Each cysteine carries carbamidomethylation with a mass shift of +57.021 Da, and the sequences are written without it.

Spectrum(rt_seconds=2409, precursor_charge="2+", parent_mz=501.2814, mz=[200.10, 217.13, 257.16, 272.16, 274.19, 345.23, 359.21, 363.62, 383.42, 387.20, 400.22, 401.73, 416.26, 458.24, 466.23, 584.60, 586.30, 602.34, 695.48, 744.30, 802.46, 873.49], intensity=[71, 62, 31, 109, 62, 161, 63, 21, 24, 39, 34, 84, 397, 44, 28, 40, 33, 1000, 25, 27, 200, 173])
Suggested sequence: GAAK[+72.0211]WAAVR
Reliability: 0.90
PTMs: lactylation on K4 | Mass error: +2.8 ppm | Matched intensity: 92% | Bonds covered: 6 of 8 | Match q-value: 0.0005 | Protein: Something about silencing protein 10 (UTP3, Q9NQZ2) | Residues: 9-17 | Measured neutral mass: 1000.548 Da | Order taken from the database: G1-A2, V8-R9
Identified fragments: 200.10 -> b3, 257.16 -> y2-NH3, 272.16 -> int AK[+72.0211], 274.19 -> y2, 345.23 -> y3, 359.21 -> int K[+72.0211]W-CO, 387.20 -> int K[+72.0211]W, 400.22 -> b4, 401.73 -> y6 2+, 416.26 -> y4, 458.24 -> int AK[+72.0211]W, 586.30 -> b5, 602.34 -> y5, 802.46 -> y6, 873.49 -> y7

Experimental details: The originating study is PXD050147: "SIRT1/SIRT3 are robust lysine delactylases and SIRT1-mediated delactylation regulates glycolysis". organism=Homo sapiens. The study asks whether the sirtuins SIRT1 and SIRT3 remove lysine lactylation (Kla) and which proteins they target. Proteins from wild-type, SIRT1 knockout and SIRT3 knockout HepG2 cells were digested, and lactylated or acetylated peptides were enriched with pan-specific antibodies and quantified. Conditions of this sample: strain: HepG2; material: cells; health: hepatoblastoma; genotype: wild type; extract: lysine lactylation peptide enrichment (pan anti-Kla). Digestion of the proteins employed trypsin. Peptides were fragmented with HCD and the spectra were recorded on Q Exactive HF.